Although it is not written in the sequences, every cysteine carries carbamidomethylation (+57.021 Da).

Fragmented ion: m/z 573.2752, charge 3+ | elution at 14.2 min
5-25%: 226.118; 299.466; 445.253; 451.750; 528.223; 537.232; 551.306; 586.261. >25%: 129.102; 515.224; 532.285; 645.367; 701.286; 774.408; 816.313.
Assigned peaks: [(445.253, "y(4)"), (451.750, "y(8)++"), (515.224, "b(5)"), (528.223, "b(10)-H2O++"), (532.285, "y(5)"), (537.232, "b(10)++"), (586.261, "b(6)"), (645.367, "y(6)"), (701.286, "b(7)"), (774.408, "y(7)"), (816.313, "b(8)")]
Interpretation: RGEGDADDKELSAAQR
Estimated confidence: 99%
PTMs: none | Elemental formula: C67H112N24O29 | Calculated mass: 1716.8027 Da | Matched intensity: 83% | Cleavages seen: 8 of 15 | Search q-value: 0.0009

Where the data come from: The sample: organism: Medusavirus; material: purified virus particles; extract: whole virion proteins, tryptic digest; genome: AP018495. Protease used: trypsin. Recorded on Q Exactive Plus.